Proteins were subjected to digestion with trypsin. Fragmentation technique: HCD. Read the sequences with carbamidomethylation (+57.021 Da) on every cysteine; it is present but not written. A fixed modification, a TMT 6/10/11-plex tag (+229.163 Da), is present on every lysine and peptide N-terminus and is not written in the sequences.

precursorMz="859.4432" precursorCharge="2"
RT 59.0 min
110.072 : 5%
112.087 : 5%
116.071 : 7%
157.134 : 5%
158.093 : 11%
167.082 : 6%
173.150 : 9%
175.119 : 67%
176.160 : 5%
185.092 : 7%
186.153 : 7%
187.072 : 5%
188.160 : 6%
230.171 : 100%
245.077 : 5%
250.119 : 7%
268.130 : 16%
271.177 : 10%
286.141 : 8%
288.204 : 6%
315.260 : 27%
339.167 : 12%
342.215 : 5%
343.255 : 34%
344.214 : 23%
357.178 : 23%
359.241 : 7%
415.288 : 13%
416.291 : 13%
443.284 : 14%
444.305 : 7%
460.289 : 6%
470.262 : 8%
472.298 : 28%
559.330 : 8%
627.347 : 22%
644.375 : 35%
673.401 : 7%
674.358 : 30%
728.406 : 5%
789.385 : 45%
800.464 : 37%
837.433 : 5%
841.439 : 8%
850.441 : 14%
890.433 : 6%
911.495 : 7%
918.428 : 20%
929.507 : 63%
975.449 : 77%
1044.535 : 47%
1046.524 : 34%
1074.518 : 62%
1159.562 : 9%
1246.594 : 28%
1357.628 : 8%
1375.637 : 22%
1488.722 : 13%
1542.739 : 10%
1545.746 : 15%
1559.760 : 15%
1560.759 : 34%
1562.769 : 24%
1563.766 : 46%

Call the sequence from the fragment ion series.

A neutral mass of 1716.872 Da follows from the precursor at m/z 859.4432 with charge 2+.

Series: y; read from: C-terminus; start: water plus a proton (19.018):
y1 175.119: +156.101 = R
y2 288.204: +113.085 = L/I
y3 359.241: +71.037 = A
y4 460.289: +101.048 = T
y6 644.375: +184.086 = a gap consistent with P + S
y? 800.464: +156.089 = a gap consistent with R, or G + V
y? 929.507: +129.043 = E
y? 1044.535: +115.028 = D
y? 1159.562: +115.027 = D
y? 1246.594: +87.032 = S
y? 1375.637: +129.043 = E
From the final y ion to the full peptide (MH+): 342.24 = L/I with the terminal +229.16

b series read N-terminus first; origin at a proton (1.007):
b1 343.255: +342.248 = L/I with the terminal +229.16
b2 472.298: +129.043 = E
b3 559.330: +87.032 = S
b4 674.358: +115.028 = D
b5 789.385: +115.027 = D
b6 918.428: +129.043 = E
b7 975.449: +57.021 = G
b8 1074.518: +99.069 = V

Together the steps give LESDDEGV[184.086]TALR, with each open stretch written as its mass. Any L could be I.

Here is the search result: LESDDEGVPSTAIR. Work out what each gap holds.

- PS: calculated 184.085, observed 184.086
Calculated mass 1716.873 Da; observed 1716.872 Da.

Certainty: 99%
Matched peaks: {"intact tag": 230.171, "b7": 975.449, "y1": 175.119, "y9": 929.507, "b8": 1074.518, "y10": 1044.535, "b5": 789.385, "y8": 800.464, "y6": 644.375, "a8": 1046.524, "b1": 343.255, "b4": 674.358, "y12": 1246.594, "b2": 472.298, "a1": 315.260, "int. PSTA": 357.178, "y13": 1375.637, "y6-NH3": 627.347, "b6": 918.428, "int. EGV-H2O": 268.130, "prec-H2O++": 850.441, "y1-NH3": 158.093, "y2-NH3": 271.177, "y11": 1159.562, "int. PSTAI": 470.262, "int. EGV": 286.141, "y13-H2O": 1357.628, "b3": 559.330, "y3": 359.241, "y9-H2O": 911.495, "int. PS": 185.092, "a2": 444.305, "a6": 890.433, "y4": 460.289, "y2": 288.204, "int. PS-H2O": 167.082, "int. EG": 187.072, "int. DE": 245.077, "immonium R-NH3": 112.087, "y3-NH3": 342.215}